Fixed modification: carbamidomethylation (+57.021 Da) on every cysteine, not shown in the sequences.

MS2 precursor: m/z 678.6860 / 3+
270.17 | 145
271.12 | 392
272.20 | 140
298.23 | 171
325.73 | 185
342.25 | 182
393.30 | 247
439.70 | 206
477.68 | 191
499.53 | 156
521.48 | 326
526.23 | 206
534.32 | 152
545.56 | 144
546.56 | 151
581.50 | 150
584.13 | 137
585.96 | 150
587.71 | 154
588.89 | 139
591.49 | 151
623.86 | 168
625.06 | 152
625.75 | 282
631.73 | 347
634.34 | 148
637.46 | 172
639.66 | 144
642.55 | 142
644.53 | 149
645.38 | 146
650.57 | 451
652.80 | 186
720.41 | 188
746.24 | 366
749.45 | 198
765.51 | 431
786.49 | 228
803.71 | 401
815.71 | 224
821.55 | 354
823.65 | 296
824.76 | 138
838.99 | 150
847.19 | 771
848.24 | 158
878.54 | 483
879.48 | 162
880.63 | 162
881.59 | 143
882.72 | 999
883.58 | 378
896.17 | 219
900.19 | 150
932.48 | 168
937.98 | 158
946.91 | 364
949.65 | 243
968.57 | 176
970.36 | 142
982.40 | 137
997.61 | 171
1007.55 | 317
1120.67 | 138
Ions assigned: b3 = 271.12; y5++ = 325.73; b4 = 342.25; y3 = 393.30; y4 = 521.48; y16+++ = 631.73; y5 = 650.57; y12++ = 746.24; y6 = 765.51; b8 = 786.49; y13++ = 803.71; b15++ = 821.55; y14++ = 847.19; y7 = 878.54; y7 13C = 879.48; y15++ = 882.72; y16++ = 946.91; y17++ = 982.40; y8 = 1007.55; y9 = 1120.67
Sequence: AAQASDLEKIELDEKAFR (near certain)
Mods: none | Formula: C88H144N24O31 | Calculated mass: 2033.0429 Da | Error: -3.3 ppm | Matched intensity: 49% | Neutral mass: 2033.036 Da

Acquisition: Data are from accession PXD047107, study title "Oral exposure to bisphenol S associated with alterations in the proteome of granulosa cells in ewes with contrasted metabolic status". This one is from Ovis aries. Sample conditions: strain: Ile-de-France; material: granulosa cells from preovulatory follicles; fraction: gel band 3. Enzyme: trypsin. Data were collected on LTQ Orbitrap Velos. Fragment tolerance: 0.5 m/z.